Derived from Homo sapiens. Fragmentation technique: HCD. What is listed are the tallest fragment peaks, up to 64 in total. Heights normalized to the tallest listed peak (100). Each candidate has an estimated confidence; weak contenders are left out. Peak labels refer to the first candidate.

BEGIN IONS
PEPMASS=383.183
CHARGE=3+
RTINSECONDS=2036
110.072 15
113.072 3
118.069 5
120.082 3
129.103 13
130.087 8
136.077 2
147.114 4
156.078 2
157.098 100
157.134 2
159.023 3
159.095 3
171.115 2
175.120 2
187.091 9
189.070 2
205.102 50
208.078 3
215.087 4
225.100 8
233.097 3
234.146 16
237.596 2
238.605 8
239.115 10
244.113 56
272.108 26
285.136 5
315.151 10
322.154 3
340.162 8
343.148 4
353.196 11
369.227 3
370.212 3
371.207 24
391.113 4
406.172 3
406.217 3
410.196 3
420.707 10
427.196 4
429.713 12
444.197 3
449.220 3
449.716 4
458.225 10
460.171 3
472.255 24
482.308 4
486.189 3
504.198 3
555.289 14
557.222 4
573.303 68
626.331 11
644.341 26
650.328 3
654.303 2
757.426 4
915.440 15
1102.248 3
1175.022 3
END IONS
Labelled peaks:
147.114 → y1
234.146 → y2
371.207 → y3
472.255 → y4
573.303 → y5
644.341 → y6
757.426 → y7
391.113 → b3
504.198 → b4
129.103 → y1-H2O
130.087 → y1-NH3
353.196 → y3-H2O
555.289 → y5-H2O
626.331 → y6-H2O
370.212 → y7-H2O^2
486.189 → b4-H2O
557.222 → b5-H2O
322.154 → internal TTH-H2O
340.162 → internal TTH
427.196 → internal TTHS
110.072 → imm. H
Call: (+42.01)-MGC(+57.02)LATTHSK (prob. 0.99)
Bonds covered: 7 of 9
Source protein: 4-aminobutyrate aminotransferase, mitochondrial (ABAT, P80404)
Measured neutral mass: 1146.527 Da